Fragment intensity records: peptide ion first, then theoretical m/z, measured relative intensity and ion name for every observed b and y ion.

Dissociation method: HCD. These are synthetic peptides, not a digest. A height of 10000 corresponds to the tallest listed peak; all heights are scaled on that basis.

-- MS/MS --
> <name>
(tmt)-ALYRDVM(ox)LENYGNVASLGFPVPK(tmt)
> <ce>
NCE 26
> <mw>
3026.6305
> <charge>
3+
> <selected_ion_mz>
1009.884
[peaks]
335.228	667 [y4++]
473.328	6665 [y2]
669.450	10000 [y4]
816.518	1333 [y5]
873.540	3999 [y6]
892.946	1333 [b13++]
942.480	2666 [b14++]
977.998	3999 [b15++]
1021.514	2000 [b16++]
1073.656	1333 [y8]
1078.056	2000 [b17++]
1106.567	2000 [b18++]
1144.693	1333 [y9]
1148.098	667 [y19++]
1180.101	3999 [b19++]

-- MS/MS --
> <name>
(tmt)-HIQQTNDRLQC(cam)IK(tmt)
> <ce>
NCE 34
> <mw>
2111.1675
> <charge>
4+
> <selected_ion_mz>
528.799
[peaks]
184.118	600 [b1++]
240.660	400 [b2++]
304.690	4700 [b3++]
325.199	100 [y3++]
367.229	10000 [b1]
368.719	1899 [b4++]
376.276	4600 [y1]
408.221	100 [b8+++]
419.243	300 [b5++]
445.916	100 [b9+++]
480.313	5400 [b2]
488.602	400 [b10+++]
489.360	1400 [y2]
523.821	1700 [y6++]
541.946	200 [b11+++]
581.334	1300 [y7++]
608.372	2300 [b3]
611.828	200 [b8++]
638.356	4600 [y8++]
649.390	1300 [y3]
668.370	200 [b9++]
688.880	7100 [y9++]
732.399	500 [b10++]
736.430	300 [b4]
752.909	5098 [y10++]
777.449	200 [y4]
812.415	300 [b11++]
816.938	600 [y11++]
890.533	100 [y5]

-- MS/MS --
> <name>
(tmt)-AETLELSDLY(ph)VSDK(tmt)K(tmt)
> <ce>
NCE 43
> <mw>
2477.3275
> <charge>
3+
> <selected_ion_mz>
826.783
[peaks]
301.207	4199 [b1]
367.270	8799 [y2++]
376.276	6201 [y1]
424.784	1000 [y3++]
430.250	6099 [b2]
468.300	2100 [y4++]
517.834	1801 [y5++]
531.298	6201 [b3]
639.349	400 [y6++]
644.382	5098 [b4]
695.891	1400 [y7++]
733.534	3201 [y2]
753.404	400 [y8++]
773.424	10000 [b5]
848.561	400 [y3]
886.508	2100 [b6]
935.593	2200 [y4]
973.540	1000 [b7]
974.526	400 [y12++]
1034.661	1300 [y5]
1088.567	4600 [b8]
1089.571	2300 [y14++]
1201.651	1200 [b9]
1277.691	300 [y6]
1444.681	400 [b10]

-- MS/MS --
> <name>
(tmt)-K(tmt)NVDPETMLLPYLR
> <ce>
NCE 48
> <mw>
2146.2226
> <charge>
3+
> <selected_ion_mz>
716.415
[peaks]
175.119	4399 [y1]
288.203	900 [y2]
294.218	800 [b1++]
351.239	2100 [b2++]
400.773	900 [b3++]
451.266	200 [y3]
458.287	10000 [b4++]
506.813	300 [b5++]
548.319	2400 [y4]
571.335	1500 [b6++]
587.428	700 [b1]
621.858	1100 [b7++]
661.403	700 [y5]
687.379	400 [b8++]
701.471	700 [b2]
774.487	500 [y6]
800.539	100 [b3]
905.528	300 [y7]
915.566	1000 [b4]
1006.575	500 [y8]
1232.671	1600 [y10]

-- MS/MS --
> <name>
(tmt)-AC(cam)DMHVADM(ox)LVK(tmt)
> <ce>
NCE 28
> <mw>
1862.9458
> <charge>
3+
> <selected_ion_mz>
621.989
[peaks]
368.235	100 [y4++]
376.276	3201 [y1]
422.686	10000 [b5++]
425.749	100 [y5++]
472.220	4099 [b6++]
475.344	3401 [y2]
507.739	2300 [b7++]
510.802	300 [y7++]
565.252	3999 [b8++]
576.265	2900 [b3]
579.331	400 [y8++]
588.428	1700 [y3]
638.770	2700 [b9++]
644.851	1300 [y9++]
695.312	1300 [b10++]
707.305	2200 [b4]
735.464	900 [y4]
744.846	500 [b11++]
844.364	900 [b5]
850.491	1000 [y5]
921.528	1500 [y6]
943.433	200 [b6]
1020.596	300 [y7]